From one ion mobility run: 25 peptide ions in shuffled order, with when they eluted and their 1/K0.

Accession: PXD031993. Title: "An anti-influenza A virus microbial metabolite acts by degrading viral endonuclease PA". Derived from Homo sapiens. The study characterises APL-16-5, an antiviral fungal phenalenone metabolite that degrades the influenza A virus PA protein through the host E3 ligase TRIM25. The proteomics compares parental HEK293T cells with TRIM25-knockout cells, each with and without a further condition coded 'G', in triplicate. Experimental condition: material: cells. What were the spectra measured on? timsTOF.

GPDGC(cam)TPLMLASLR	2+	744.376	63.5	1.019
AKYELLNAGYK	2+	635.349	30.4	0.962
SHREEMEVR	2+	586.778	7.3	0.928
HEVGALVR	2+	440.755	11.7	0.819
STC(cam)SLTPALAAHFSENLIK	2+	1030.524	65.9	1.324
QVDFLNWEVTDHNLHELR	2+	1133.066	64.1	1.284
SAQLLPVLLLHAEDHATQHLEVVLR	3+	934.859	78.9	1.096
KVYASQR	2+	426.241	6.5	0.800
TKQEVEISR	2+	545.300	8.6	0.865
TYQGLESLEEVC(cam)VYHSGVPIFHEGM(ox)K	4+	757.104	66.7	0.974
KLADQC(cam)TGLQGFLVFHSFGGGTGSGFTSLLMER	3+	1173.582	84.3	1.145
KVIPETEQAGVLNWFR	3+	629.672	67.0	0.827
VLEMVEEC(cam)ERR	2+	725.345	26.2	1.027
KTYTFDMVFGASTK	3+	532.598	54.6	0.825
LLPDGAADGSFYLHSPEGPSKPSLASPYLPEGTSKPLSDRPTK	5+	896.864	56.6	1.110
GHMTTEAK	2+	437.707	4.3	0.803
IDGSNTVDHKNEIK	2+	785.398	7.8	1.036
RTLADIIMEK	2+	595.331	51.0	0.911
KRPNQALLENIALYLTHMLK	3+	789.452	85.1	1.056
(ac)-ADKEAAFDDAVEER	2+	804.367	36.5	1.057
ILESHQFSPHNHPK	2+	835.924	9.1	1.087
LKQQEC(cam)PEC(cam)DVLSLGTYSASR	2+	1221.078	48.5	1.292
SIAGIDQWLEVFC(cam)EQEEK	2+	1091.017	88.3	1.202
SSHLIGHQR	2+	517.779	6.7	0.862
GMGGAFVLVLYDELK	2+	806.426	87.5	1.077